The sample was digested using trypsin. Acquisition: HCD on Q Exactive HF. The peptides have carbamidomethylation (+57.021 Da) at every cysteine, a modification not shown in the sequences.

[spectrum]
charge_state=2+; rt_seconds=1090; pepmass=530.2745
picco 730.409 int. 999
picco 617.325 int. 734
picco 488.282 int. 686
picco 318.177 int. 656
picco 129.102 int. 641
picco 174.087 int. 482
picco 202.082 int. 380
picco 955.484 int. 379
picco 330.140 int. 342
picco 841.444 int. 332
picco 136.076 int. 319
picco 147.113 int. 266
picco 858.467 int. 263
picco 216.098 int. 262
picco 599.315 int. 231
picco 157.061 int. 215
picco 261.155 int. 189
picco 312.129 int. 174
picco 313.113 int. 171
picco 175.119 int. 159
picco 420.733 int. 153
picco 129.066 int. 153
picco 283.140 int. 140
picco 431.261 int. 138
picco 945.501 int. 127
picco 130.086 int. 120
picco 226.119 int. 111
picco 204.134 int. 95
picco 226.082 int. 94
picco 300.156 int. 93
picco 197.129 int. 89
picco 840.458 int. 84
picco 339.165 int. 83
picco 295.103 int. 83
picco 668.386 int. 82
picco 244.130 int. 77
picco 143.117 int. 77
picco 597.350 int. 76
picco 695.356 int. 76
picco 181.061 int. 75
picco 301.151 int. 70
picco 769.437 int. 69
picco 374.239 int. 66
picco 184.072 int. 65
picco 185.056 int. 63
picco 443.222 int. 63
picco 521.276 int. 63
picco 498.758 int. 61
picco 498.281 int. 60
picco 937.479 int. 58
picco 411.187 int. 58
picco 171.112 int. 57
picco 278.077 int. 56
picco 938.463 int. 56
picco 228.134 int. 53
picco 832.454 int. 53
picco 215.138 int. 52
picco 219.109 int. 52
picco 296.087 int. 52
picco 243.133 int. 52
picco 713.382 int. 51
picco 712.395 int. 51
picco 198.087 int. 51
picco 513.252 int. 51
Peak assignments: 129.102 -> y1-H2O | 130.086 -> y1-NH3 | 143.117 -> int. GI-CO | 147.113 -> y1 | 171.112 -> int. GI | 174.087 -> a2 | 184.072 -> b2-H2O | 185.056 -> b2-NH3 | 198.087 -> int. SQ-H2O | 202.082 -> b2 | 215.138 -> int. LE-CO | 216.098 -> int. SQ | 228.134 -> int. GIG | 243.133 -> int. LE | 244.130 -> y2-NH3 | 261.155 -> y2 | 300.156 -> int. LEG | 301.151 -> y3-NH3 | 312.129 -> b3-H2O | 313.113 -> b3-NH3 | 318.177 -> y3 | 330.140 -> b3 | 420.733 -> y8-H2O++ | 431.261 -> y4 | 443.222 -> b4 | 488.282 -> y5 | 599.315 -> y6-H2O | 617.325 -> y6 | 712.395 -> y7-H2O | 713.382 -> y7-NH3 | 730.409 -> y7 | 840.458 -> y8-H2O | 841.444 -> y8-NH3 | 858.467 -> y8 | 945.501 -> y9
Putative peptide: NSQLEGIGNK
Posterior probability: 99%
Modified residues: none; Monoisotopic mass: 1058.5356 Da; Share of listed intensity explained: 74%; Bond coverage: 9 of 9; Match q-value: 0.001; Residues whose order the peaks leave open: none